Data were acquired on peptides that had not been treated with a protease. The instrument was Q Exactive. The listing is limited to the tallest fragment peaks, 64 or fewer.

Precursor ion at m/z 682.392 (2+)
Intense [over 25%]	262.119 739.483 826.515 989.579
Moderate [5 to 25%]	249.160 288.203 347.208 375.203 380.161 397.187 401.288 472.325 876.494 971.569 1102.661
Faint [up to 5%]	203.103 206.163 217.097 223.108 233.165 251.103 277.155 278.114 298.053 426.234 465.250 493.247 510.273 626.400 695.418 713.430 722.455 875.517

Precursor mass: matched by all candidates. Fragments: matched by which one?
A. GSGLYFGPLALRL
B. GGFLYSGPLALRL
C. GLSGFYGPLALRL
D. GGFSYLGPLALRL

Answer: B

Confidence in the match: firm, 99%
Matched peaks: internal YS-CO at 223.108, internal LY-CO at 249.160, internal YS at 251.103, b3 at 262.119, internal LY at 277.155, y2 at 288.203, a4 at 347.208, b4 at 375.203, y3 at 401.288, y4 at 472.325, y7-NH3 at 722.455, y7 at 739.483, y8 at 826.515, y9-H2O at 971.569, y9 at 989.579, y10 at 1102.661